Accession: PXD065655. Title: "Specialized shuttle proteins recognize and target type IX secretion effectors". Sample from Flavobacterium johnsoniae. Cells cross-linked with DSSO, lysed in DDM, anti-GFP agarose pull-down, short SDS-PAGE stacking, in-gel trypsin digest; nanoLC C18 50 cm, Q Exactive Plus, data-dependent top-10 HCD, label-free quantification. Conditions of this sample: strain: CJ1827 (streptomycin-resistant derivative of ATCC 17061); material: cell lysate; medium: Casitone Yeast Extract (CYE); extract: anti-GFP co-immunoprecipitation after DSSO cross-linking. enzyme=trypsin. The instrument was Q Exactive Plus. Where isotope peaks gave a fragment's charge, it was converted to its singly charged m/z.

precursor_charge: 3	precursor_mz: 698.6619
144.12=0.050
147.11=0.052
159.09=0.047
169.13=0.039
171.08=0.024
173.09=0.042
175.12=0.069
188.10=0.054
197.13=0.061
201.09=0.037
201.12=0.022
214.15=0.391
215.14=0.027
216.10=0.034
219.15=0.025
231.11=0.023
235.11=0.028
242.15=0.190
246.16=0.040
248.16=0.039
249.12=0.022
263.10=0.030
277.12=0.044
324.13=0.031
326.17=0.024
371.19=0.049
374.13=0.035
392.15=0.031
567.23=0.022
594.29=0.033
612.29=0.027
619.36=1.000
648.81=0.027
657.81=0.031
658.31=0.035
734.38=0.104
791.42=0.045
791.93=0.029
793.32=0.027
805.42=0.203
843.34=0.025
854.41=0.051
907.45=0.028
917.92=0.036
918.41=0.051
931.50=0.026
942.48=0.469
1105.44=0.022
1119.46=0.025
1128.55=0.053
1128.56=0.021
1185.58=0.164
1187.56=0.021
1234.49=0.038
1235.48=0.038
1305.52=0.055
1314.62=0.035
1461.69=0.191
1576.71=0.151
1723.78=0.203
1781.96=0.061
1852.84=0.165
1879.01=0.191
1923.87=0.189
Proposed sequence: [Carbamidomethyl]-LAEFDFEGWHADPYIAR - 0.80
What each peak is: imm. W at 159.09, internal-AE-CO at 173.09, y(1) at 175.12, internal-AE at 201.09, a(2) at 214.15, internal-FD-CO at 235.11, b(2) at 242.15, y(2) at 246.16, internal-EF-CO at 249.12, internal-FD at 263.10, internal-EF at 277.12, internal-HAD at 324.13, b(3) at 371.19, internal-EFD-H2O at 374.13, internal-EFD at 392.15, y(5) at 619.36, y(11)-H2O^2 at 648.81, y(11)^2 at 657.81, y(6) at 734.38, y(7) at 805.42, y(15)-H2O^2 at 917.92, y(15)-NH3^2 at 918.41, y(8) at 942.48, y(9) at 1128.56, y(10) at 1185.58, y(11) at 1314.62, y(12) at 1461.69, y(13) at 1576.71, y(14) at 1723.78, y(15) at 1852.84, y(16) at 1923.87